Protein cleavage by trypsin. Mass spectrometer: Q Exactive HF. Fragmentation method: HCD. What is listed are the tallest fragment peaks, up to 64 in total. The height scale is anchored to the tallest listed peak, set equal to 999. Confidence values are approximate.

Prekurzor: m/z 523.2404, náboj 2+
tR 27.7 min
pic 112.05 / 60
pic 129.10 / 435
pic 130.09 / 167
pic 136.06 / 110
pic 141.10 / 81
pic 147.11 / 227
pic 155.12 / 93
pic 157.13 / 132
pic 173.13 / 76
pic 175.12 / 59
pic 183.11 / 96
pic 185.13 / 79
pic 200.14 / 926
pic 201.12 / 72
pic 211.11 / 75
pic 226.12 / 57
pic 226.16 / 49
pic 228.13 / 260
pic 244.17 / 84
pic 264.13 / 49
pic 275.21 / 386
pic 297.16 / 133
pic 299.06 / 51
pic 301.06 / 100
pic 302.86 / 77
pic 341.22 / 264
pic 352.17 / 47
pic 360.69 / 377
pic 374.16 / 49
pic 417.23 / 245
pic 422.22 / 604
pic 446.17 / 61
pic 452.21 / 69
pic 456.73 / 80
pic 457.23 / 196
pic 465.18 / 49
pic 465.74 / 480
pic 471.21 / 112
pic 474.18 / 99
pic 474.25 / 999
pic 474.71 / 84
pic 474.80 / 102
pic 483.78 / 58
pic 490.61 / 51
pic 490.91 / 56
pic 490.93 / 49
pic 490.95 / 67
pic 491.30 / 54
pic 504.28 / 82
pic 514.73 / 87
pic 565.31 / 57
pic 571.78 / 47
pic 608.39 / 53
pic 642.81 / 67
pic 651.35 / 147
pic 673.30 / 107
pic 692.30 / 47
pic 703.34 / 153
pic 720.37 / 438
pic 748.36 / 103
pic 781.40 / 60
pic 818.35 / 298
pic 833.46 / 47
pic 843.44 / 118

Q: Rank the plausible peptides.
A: NIS[Phospho]FNDKK (near certain)

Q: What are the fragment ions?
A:
147.11,y1
275.21,y2
504.28,y4
651.35,y5
818.35,y6
228.13,b2
129.10,y1-H2O
130.09,y1-NH3
720.37,y6-H3PO4
360.69,y6-H3PO4^2
833.46,y7-H3PO4
417.23,y7-H3PO4^2
211.11,b2-NH3
297.16,b3-H3PO4
673.30,b6-H3PO4
200.14,a2
474.25,p-H3PO4^2
514.73,p-NH3^2

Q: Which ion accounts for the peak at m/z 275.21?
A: What appears at m/z 275.21 is y2, namely the last 2 residues (KK), charge 1+.

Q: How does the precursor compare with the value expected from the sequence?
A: The m/z calculates to 523.2393, so the error is +2.0 ppm.

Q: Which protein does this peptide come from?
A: Moesin (MSN, P26038), residues 247 to 254 (other genes whose proteins hold it: 2).

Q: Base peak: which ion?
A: The peak at m/z 474.25 is the ion p-H3PO4^2, which here means the whole peptide after loss of phosphoric acid.